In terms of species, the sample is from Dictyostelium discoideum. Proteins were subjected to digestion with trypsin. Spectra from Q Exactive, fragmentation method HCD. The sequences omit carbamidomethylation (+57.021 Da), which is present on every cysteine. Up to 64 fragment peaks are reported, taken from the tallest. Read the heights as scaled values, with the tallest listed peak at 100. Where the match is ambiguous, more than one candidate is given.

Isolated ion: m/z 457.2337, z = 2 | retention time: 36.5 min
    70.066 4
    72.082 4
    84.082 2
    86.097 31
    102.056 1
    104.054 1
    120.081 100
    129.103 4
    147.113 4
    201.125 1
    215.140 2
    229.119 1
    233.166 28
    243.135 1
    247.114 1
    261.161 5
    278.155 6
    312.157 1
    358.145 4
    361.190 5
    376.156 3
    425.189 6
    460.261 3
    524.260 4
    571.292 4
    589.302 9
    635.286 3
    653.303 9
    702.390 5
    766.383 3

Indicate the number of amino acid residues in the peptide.
7 residues in total.

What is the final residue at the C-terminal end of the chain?
K (lysine).

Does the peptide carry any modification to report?
Yep: oxidation on M5.

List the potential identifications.
FLEVM[+15.9949]MK
Match probability: 95%
Other contenders: none in contention

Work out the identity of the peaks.
120.081 imm F, 86.097 imm L/I, 233.166 a2, 589.302 y5-CH4SO, 653.303 y5, 278.155 y2, 425.189 y3, 702.390 y6-CH4SO, 361.190 y3-CH4SO, 261.161 b2, 524.260 y4, 358.145 EVM[+15.9949]-H2O internal, 147.113 y1, 129.103 y1-H2O, 72.082 imm V, 460.261 y4-CH4SO, 376.156 EVM[+15.9949] internal, 766.383 y6, 635.286 y5-H2O, 84.082 imm K-NH3, 215.140 LE-CO internal, 243.135 LE internal, 247.114 VM[+15.9949] internal, 102.056 imm E, 229.119 EV internal, 201.125 EV-CO internal, 104.054 imm M

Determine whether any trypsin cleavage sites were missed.
Zero missed sites.